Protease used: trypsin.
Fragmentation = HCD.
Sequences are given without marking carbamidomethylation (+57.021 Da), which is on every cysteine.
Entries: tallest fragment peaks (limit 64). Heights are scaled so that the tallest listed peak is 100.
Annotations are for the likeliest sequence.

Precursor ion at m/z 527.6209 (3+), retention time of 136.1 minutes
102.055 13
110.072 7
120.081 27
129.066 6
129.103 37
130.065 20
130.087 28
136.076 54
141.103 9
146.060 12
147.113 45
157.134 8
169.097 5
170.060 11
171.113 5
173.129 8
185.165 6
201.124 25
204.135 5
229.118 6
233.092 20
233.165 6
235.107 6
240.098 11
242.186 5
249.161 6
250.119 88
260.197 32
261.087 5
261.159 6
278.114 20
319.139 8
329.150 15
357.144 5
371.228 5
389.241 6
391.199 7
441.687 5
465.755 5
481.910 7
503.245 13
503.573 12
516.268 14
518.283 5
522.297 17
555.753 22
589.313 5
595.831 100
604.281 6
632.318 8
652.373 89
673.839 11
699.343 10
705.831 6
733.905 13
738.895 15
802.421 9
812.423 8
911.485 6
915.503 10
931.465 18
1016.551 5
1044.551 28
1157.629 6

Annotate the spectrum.
  147.113 y1 +K
  260.197 y2 +L
  389.241 y3 +E
  518.283 y4 +E
  465.755 y8²⁺
  522.297 y9²⁺ +L
  595.831 y10²⁺ +F
  652.373 y11²⁺ +I
  733.905 y12²⁺ +Y
  278.114 b2 +NY
  391.199 b3 +I
  129.103 y1-H2O
  130.087 y1-NH3
  242.186 y2-H2O
  371.228 y3-H2O
  261.087 b2-NH3
  250.119 a2
  233.165 internal IF-CO
  261.159 internal IF
  102.055 imm(E)
  120.081 imm(F)
  136.076 imm(Y)

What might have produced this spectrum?
NYIFLRNAAEELK
Chance of being right: 0.99

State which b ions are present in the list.
b2 and b3.

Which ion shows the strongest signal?
At m/z 595.831 the ion is y10²⁺, which denotes the last 10 residues (FLRNAAEELK), charge 2+.